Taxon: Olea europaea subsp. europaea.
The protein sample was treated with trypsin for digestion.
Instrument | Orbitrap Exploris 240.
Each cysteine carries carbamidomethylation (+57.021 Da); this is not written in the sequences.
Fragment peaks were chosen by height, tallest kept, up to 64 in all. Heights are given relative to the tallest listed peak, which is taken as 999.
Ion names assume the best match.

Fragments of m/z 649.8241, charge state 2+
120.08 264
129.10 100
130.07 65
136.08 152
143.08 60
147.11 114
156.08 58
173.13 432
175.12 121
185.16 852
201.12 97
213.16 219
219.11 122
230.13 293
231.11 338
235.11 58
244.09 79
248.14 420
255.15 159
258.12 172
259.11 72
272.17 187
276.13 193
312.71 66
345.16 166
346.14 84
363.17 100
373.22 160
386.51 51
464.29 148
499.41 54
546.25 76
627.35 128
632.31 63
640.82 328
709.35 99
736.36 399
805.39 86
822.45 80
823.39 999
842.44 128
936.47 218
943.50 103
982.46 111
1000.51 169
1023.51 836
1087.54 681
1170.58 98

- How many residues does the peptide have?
  The peptide has 11 residues.

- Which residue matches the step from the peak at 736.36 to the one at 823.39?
  The gap equals 87.03 and corresponds to serine (S), which has a residue mass of 87.03.

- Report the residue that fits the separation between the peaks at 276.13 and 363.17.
  The residue mass of serine (S) is 87.03, which matches the gap of 87.04.

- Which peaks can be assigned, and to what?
  120.08  imm(F)
173.13  internal SL-28
175.12  y1
201.12  internal SL
235.11  internal FS
248.14  a2
255.15  y2-17
258.12  b2-18
259.11  b2-17
272.17  y2
276.13  b2
345.16  b3-18
346.14  b3-17
363.17  b3
373.22  y3
640.82  p-18^2
736.36  y6
805.39  y7-18
823.39  y7
1023.51  y9
1170.58  y10

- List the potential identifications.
  QFSLSSFETPR 99%
Likely interfering peptide: LVSGTSQYGFIK [z=2] - y1 147.11, b2 213.16, y4 464.29, y5 627.35, y7 842.44, y9 1000.51, y10 1087.54